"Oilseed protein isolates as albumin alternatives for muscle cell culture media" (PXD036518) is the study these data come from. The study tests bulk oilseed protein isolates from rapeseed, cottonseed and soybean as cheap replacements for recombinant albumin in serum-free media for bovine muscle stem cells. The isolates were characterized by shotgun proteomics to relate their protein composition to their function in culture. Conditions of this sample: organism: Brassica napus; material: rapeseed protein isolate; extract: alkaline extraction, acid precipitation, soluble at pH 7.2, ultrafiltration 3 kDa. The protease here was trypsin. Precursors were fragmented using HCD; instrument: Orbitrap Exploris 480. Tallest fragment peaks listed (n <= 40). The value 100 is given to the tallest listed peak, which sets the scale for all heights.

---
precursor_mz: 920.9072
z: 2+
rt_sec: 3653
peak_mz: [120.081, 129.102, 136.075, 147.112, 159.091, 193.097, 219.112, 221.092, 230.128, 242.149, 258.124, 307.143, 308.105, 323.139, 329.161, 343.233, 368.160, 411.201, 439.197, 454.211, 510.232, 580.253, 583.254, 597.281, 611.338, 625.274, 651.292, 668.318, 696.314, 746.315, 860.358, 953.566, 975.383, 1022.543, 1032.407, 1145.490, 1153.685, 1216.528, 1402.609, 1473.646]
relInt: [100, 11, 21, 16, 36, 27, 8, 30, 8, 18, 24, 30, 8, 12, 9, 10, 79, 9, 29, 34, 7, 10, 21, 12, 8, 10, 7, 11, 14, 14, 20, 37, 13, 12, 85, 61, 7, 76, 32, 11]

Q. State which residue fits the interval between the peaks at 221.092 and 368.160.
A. Gap 147.068: phenylalanine (F), residue mass 147.068.

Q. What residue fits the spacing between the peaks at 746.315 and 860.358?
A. Gap 114.043: asparagine (N), residue mass 114.043.

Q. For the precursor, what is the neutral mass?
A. 1839.800 Da. Working: subtract the proton mass 1.00728 from the m/z, then multiply by 2.

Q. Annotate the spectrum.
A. 120.081 is Imm-F, 1032.407 is y(8), 368.160 is b(3), 1216.528 is y(10), 1145.490 is y(9), 159.091 is Imm-W, 454.211 is y(3), 1402.609 is y(11), 307.143 is y(2), 221.092 is b(2), 439.197 is b(4), 193.097 is a(2), 258.124 is internal-AW, 583.254 is y(4), 136.075 is Imm-Y, 860.358 is y(6), 242.149 is internal-ALG, 147.112 is y(1), 696.314 is b(6), 746.315 is y(5), 975.383 is y(7), 597.281 is a(5), 668.318 is a(6), 1473.646 is y(12), 129.102 is y(1)-H2O, 625.274 is b(5), 411.201 is a(4), 329.161 is internal-AWA, 230.128 is internal-AW-CO, 308.105 is internal-FC(+57.02), 219.112 is internal-FA

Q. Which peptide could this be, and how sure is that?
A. GYFAWALGDNYEFC(+57.02)K, 0.99

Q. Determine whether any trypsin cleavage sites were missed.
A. No missed cleavages.

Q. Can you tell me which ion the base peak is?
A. Assignment for m/z 120.081: Imm-F, i.e. the immonium ion of phenylalanine.

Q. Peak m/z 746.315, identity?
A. That peak, m/z 746.315, is y(5): the last 5 residues (YEFCK), charge 1+.